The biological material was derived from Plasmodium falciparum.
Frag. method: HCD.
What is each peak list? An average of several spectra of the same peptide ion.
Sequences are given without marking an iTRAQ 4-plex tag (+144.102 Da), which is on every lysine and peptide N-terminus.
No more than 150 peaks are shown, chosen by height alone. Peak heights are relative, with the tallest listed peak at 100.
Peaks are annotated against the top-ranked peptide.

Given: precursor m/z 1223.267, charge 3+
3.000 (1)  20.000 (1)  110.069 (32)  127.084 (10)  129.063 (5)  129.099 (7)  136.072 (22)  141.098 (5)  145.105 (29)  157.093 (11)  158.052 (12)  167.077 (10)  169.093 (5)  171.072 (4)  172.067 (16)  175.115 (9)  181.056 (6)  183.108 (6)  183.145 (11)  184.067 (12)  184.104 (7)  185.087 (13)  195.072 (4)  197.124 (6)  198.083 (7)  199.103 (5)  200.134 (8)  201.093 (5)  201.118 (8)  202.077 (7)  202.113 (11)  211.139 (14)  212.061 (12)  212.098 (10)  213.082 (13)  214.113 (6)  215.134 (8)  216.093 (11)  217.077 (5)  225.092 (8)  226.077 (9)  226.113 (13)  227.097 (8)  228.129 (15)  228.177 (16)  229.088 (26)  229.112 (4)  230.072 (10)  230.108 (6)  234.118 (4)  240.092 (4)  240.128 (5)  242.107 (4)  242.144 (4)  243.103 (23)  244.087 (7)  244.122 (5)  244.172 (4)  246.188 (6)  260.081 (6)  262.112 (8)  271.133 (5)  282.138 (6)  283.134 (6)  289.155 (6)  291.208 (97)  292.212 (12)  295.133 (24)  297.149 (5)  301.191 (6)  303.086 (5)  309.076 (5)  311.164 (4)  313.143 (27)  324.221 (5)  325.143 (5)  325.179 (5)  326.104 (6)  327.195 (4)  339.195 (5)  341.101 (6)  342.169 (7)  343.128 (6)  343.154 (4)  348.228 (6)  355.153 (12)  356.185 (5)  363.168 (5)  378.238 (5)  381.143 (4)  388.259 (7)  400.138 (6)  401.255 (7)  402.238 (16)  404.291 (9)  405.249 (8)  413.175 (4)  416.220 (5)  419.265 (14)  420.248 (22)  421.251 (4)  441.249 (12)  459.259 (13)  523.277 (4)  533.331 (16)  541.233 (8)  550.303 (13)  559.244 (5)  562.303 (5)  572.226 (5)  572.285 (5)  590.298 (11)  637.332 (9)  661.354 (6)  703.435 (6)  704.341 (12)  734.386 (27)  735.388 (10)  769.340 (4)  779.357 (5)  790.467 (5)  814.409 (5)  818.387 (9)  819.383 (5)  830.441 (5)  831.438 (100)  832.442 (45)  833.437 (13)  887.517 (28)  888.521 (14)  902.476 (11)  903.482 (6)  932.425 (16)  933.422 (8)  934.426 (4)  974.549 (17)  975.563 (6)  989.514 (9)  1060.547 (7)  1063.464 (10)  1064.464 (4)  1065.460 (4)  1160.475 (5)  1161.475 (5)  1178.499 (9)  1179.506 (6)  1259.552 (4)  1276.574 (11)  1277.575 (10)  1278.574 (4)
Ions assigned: y1 291.21, y2 419.27, y3 550.30, y4 637.33, y5 734.39, y6 831.44, y6(2+) 416.22, y7 902.48, y8 989.51, y9 1060.55, b1 244.17, b3 459.26, b4 590.30, b5 704.34, b6 818.39, b7 932.43, b8 1063.46, b10 1276.57, y2-H2O 401.26, y2-NH3 402.24, y6-NH3 814.41, b3-H2O 441.25, b4-H2O 572.29, b9-NH3 1160.48, b10-NH3 1259.55, a4 562.30, internal ASA-H2O 212.10, internal AAA 214.11, internal TAA-H2O 226.11, internal ASA 230.11, internal TAA 244.12, internal PPS 282.14, internal AAAL 327.20, internal NNN 343.13, internal PPSM 413.18, internal PPSMQ 541.23, tag ion 145.11, y1+i 292.21, y5+i 735.39, b6+i 819.38, y6+i 832.44, y6+2i 833.44, y7+i 903.48, b7+i 933.42, b7+2i 934.43, b8+i 1064.46, b8+2i 1065.46, b9-NH3+i 1161.48, b10+i 1277.58, b10+2i 1278.57
ID: VNTMNNNMNVNFNNNSTLTAAALASAPPSMQK
How sure: 0.99
Runners-up: none
Modified residues: only the fixed ones
Matched intensity: 44%
Cleavages seen: 17 of 31
Order taken from the database: N2-T3, N9-V10, N11-L23